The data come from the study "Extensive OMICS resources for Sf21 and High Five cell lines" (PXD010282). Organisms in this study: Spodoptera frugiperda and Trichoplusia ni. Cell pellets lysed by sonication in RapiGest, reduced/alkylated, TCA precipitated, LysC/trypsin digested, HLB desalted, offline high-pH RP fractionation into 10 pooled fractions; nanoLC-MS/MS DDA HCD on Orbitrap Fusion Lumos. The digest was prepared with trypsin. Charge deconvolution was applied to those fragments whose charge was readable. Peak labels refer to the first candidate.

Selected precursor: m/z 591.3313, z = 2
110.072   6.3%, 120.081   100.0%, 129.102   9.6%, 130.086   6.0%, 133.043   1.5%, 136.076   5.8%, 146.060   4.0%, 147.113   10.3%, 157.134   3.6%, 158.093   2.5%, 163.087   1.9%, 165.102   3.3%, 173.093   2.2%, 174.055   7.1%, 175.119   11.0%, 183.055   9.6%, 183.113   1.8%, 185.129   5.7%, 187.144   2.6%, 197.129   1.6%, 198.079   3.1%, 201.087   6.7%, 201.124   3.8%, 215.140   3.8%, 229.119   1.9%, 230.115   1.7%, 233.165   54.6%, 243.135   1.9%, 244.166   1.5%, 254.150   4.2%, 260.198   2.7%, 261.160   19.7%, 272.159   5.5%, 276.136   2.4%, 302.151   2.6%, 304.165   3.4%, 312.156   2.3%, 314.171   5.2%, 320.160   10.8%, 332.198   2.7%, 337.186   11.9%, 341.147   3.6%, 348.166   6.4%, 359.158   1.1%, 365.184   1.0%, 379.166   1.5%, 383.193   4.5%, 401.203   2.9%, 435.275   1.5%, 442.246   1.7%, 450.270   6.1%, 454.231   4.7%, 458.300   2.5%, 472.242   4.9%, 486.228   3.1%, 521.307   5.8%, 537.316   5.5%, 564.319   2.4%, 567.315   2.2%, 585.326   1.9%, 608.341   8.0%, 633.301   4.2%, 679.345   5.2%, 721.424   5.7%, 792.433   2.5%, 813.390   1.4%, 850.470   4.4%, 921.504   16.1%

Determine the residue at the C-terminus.
Lysine, i.e. K.

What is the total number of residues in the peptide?
10 amino acid residues.

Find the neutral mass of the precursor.
Computed: 1180.648 Da. Method: (m/z − 1.00728) × 2.

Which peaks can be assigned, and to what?
147.113: y1 +K; 337.186: y2 +W[Trp->Kynurenin]; 450.270: y3 +L; 521.307: y4 +A; 608.341: y5 +S; 721.424: y6 +L; 850.470: y7 +E; 921.504: y8 +A; 261.160: b2 +FL; 332.198: b3 +A; 129.102: y1-H2O; 130.086: y1-NH3; 320.160: y2-NH3; 233.165: a2; 157.134: int LA-CO; 173.093: int AE-CO; 183.113: int LS-H2O; 185.129: int LA; 201.087: int AE; 201.124: int LS; 215.140: int EL-CO; 243.135: int EL; 254.150: int LSA-H2O; 272.159: int LSA; 304.165: int LW[Trp->Kynurenin]; 314.171: int LAE; 401.203: int AELS; 120.081: imm(F)

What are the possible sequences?
FLAELSALW[Trp->Kynurenin]K (0.90)

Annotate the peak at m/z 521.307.
The ion observed at m/z 521.307 is y4. It represents the last 4 residues (ALWK), charge 1+.